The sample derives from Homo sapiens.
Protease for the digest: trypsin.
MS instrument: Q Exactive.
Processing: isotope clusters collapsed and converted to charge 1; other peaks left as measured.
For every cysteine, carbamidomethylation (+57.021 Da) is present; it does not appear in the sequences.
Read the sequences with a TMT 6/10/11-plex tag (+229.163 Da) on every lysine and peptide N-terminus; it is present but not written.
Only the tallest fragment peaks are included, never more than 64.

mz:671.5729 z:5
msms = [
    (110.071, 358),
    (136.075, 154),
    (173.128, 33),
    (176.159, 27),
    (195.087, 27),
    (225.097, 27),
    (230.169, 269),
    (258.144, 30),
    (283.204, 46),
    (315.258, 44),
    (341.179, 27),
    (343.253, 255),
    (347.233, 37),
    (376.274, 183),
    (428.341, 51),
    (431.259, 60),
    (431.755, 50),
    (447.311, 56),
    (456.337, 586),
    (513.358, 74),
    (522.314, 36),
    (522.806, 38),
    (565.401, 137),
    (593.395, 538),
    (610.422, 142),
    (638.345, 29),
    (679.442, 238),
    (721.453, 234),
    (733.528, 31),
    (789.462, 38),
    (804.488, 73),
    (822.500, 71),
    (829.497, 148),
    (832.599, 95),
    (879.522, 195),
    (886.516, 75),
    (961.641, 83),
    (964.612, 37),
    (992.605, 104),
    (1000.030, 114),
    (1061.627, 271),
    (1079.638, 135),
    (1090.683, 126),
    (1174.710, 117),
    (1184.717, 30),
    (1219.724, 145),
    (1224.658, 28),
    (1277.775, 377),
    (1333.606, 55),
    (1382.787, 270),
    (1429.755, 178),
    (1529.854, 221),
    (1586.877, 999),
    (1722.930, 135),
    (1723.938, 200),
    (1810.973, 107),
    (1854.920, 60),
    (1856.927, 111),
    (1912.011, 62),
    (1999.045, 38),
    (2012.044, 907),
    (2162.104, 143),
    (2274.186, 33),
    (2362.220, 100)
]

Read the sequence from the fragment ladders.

Precursor: m/z 671.5729; charge: 5+; neutral mass: 3352.828 Da.

y series, read from the C-terminus, beginning at water plus a proton (19.018):
y1 376.274: +357.256 = K(+229.16)
y2 733.528: +357.254 = K(+229.16)
y3 832.599: +99.071 = V
y4 961.641: +129.042 = E
y5 1090.683: +129.042 = E
y6 1219.724: +129.041 = E
y7 1382.787: +163.063 = Y
y8 1529.854: +147.067 = F
y9 1586.877: +57.023 = G
y10 1723.938: +137.061 = H
y11 1810.973: +87.035 = S
y12 1912.011: +101.038 = T
y13 1999.045: +87.034 = S
y14 2162.104: +163.059 = Y
y16 2362.220: +200.116 = a gap, perhaps L/I + S, or T + V
Remainder from the last y ion to MH+: 991.62 = a gap, not read here

Stepping through the b ions from the N-terminus, beginning from a proton (1.007):
b1 343.253: +342.246 = L/I with the terminal +229.16
b2 456.337: +113.084 = L/I
b3 593.395: +137.058 = H
b4 721.453: +128.058 = Q
b5 822.500: +101.047 = T
b6 879.522: +57.022 = G
b7 992.605: +113.083 = L/I
b8 1079.638: +87.033 = S

Across the two ladders, b 1079.638 to the complement of y 2162.104: 113.10 = L/I

LLHQTGLSLYSTSHGFYEEEVKK, calculated mass 3352.828 Da, is the peptide that was matched. The mass differences alone cannot distinguish L from I.

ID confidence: 0.99
Fragment matches: immonium H at 110.071; immonium Y at 136.075; int(HG) at 195.087; int(SH) at 225.097; intact tag at 230.169; int(GLS) at 258.144; a1 at 315.258; b1 at 343.253; y1 at 376.274; a2 at 428.341; b6-H2O++ at 431.259; b6-NH3++ at 431.755; b2 at 456.337; a3 at 565.401; b3 at 593.395; b4 at 721.453; y2 at 733.528; b5-H2O at 804.488; b5 at 822.500; y3 at 832.599; b6 at 879.522; y4 at 961.641; a7 at 964.612; b7 at 992.605; y13++ at 1000.030; b8-H2O at 1061.627; b8 at 1079.638; y5 at 1090.683; b9-H2O at 1174.710; y6 at 1219.724; y7 at 1382.787; y8 at 1529.854; y9 at 1586.877; y10 at 1723.938; y11 at 1810.973; y12 at 1912.011; y13 at 1999.045; y14 at 2162.104; y16 at 2362.220